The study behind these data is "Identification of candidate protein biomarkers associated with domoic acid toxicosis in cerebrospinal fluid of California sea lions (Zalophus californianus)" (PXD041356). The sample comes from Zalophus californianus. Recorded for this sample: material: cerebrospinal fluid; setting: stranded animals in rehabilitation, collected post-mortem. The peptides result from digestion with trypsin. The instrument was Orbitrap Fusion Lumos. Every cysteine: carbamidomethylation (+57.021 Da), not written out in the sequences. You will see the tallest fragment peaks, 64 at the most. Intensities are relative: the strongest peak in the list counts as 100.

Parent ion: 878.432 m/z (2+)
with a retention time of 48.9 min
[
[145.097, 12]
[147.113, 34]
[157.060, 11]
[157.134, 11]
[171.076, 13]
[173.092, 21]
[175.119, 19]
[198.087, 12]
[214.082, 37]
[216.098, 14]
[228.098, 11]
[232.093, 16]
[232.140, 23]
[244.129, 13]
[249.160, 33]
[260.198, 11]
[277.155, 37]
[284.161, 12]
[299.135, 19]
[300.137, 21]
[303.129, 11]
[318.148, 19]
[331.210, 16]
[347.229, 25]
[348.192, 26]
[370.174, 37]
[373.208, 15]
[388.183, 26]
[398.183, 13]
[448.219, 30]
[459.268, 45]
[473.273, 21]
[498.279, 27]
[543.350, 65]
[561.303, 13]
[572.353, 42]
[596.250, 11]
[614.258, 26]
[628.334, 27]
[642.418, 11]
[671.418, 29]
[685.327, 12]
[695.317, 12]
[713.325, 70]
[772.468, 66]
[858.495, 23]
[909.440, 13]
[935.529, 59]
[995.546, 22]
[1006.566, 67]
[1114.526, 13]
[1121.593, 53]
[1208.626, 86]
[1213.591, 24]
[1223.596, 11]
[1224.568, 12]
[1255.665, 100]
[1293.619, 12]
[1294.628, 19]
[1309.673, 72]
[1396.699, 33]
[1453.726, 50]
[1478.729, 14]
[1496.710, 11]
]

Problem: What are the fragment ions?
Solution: y11 at 1208.626, y12 at 1309.673, y9 at 1006.566, y7 at 772.468, y8 at 935.529, y10 at 1121.593, y14 at 1453.726, y4 at 459.268, y5 at 572.353, b3-H2O at 214.082, y13 at 1396.699, y6 at 671.418, y2 at 232.140, y1 at 175.119, b3 at 232.093, y3 at 331.210, int(SGA) at 216.098, y10^2 at 561.303, int(SGA-H2O) at 198.087, b4 at 303.129, b2-H2O at 157.060

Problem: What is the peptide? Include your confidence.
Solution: SSGAGSTSDAYTVIQVGR (99%)
Apparently also in the isolation window: TAASGIPYHSEVPVSLK (2+, m/z 878.47): y1 at 147.113, b2 at 173.092, b3 at 244.129, y2 at 260.198, y3 at 347.229, b5 at 388.183, y5 at 543.350, y6 at 642.418, y8 at 858.495, y9 at 995.546, b12 at 1213.591, y11 at 1255.665